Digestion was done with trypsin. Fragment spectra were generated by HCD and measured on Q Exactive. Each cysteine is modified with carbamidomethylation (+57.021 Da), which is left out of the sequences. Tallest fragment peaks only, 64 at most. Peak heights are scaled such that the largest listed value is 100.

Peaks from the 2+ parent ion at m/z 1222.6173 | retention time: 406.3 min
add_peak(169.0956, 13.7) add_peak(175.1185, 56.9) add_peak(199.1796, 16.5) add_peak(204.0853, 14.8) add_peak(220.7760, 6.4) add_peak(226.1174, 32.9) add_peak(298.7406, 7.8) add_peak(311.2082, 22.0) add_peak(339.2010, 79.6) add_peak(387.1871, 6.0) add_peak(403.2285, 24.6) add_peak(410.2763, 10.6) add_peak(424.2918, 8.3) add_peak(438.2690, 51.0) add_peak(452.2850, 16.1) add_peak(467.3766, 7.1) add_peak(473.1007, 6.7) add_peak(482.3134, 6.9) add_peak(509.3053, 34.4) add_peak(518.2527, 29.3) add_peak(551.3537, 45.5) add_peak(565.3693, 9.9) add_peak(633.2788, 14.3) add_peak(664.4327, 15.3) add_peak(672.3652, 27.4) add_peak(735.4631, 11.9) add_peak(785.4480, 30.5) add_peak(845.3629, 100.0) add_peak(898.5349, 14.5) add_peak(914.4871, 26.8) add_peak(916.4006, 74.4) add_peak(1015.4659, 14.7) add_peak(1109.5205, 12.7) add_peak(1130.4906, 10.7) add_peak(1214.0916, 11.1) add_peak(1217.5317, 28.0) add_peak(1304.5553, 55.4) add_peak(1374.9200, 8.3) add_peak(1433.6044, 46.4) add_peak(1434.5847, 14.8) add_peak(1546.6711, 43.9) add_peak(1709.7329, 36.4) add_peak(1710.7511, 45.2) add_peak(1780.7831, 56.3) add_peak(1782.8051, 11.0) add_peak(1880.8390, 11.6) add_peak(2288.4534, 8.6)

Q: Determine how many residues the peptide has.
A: 23 residues.

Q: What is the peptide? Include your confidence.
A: ILPAGLVAYLESSDVAPDDDIDR - high, 99%

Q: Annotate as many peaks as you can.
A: 169.0956 -> int PA, 175.1185 -> y1, 199.1796 -> a2, 226.1174 -> int PAG, 339.2010 -> int LPAG, 403.2285 -> y3, 424.2918 -> a5, 438.2690 -> int PAGLV, 452.2850 -> b5, 509.3053 -> int PAGLVA, 518.2527 -> y4, 565.3693 -> b6, 633.2788 -> y5, 664.4327 -> b7, 735.4631 -> b8, 845.3629 -> y7, 898.5349 -> b9, 916.4006 -> y8, 1015.4659 -> y9, 1109.5205 -> y21^2+, 1130.4906 -> y10, 1214.0916 -> prec-NH3^2+, 1217.5317 -> y11, 1304.5553 -> y12, 1433.6044 -> y13, 1546.6711 -> y14, 1709.7329 -> y15, 1780.7831 -> y16